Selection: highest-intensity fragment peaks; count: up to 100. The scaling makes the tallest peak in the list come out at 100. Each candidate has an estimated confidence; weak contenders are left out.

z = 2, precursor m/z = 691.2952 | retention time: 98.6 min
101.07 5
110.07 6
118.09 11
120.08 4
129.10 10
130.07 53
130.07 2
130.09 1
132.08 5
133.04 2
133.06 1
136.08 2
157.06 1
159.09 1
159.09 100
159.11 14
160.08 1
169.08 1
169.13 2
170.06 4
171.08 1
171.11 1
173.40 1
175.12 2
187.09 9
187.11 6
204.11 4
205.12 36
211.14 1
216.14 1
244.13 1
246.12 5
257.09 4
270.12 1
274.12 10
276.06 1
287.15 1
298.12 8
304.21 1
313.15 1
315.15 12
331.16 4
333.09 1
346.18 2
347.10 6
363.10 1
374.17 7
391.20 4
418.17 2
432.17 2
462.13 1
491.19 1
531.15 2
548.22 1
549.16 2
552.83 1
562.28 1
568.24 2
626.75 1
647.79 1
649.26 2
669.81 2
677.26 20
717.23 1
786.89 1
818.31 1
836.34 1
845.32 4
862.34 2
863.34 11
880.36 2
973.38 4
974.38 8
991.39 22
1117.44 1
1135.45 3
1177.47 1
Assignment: KSDC(cam)GEWQWSV, confident
PTMs: carbamidomethylation on C4
Monoisotopic mass: 1380.5769 Da
Mass error: -0.7 ppm
Bonds covered: 9 of 10
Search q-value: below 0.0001
Protein's organism: Homo sapiens
Neutral mass: 1380.576 Da
Cleavage: one end was not made by the enzyme
Stretches of unproven order: K1-S2
Annotated peaks: immonium Q (101.07), y1 (118.09), immonium C(cam) (133.04), immonium W (159.09), y2-H2O (187.11), y2 (205.12), b2 (216.14), WS-CO internal (246.12), WS internal (274.12), DC(cam) internal (276.06), WQ-CO internal (287.15), b3-H2O (313.15), WQ internal (315.15), b3 (331.16), DC(cam)G internal (333.09), C(cam)GE internal (347.10), SDC(cam) internal (363.10), y3 (391.20), b7++ (432.17), DC(cam)GE internal (462.13), b4 (491.19), b5 (548.22), a6 (649.26), b6 (677.26), b7-H2O (845.32), b7 (863.34), b8-H2O (973.38), b8-NH3 (974.38), b8 (991.39), b9 (1177.47)

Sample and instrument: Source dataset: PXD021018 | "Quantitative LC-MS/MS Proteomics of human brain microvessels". This sample is of Homo sapiens origin. Conditions of this sample: material: brain microvessels; extract: tryptic peptides (FASP). The digesting enzyme was trypsin. Acquisition: HCD on Q Exactive HF.